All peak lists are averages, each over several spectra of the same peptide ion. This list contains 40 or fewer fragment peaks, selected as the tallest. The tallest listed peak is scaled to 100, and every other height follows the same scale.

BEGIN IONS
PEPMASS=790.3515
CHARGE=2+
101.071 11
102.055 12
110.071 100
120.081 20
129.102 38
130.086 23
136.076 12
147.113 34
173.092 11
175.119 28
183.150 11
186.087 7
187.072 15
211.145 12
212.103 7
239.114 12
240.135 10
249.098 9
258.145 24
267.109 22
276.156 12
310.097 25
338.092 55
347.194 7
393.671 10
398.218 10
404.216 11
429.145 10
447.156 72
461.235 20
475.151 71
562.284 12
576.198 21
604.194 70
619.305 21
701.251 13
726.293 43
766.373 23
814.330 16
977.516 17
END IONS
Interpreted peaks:
ion	m/z
y1 +K	147.113
y2 +E	276.156
y3 +A	347.194
y4 +G	404.216
y5 +G	461.235
y6 +T	562.284
y7 +G	619.305
y8 +F	766.373
b3 +C(+39.99)GH	338.092
b4 +H	475.151
b5 +E	604.194
b6 +P	701.251
b7 +I	814.330
y1-H2O	129.102
y1-NH3	130.086
y2-H2O	258.145
a3	310.097
a4	447.156
a5	576.198
internal-PI-CO	183.150
internal-GGA	186.087
internal-PI	211.145
internal-HE-CO	239.114
internal-HE-H2O	249.098
internal-HE	267.109
immonium E	102.055
immonium H	110.071
immonium F	120.081
Interpretation: C(+39.99)GHHEPIFGTGGAEK
Probability: 99%
Close rivals: none in contention
Calculated monoisotopic mass: 1578.6885 Da; Protein's organism: Escherichia coli

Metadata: The origin of the sample is Escherichia coli. The data were collected using HCD fragmentation.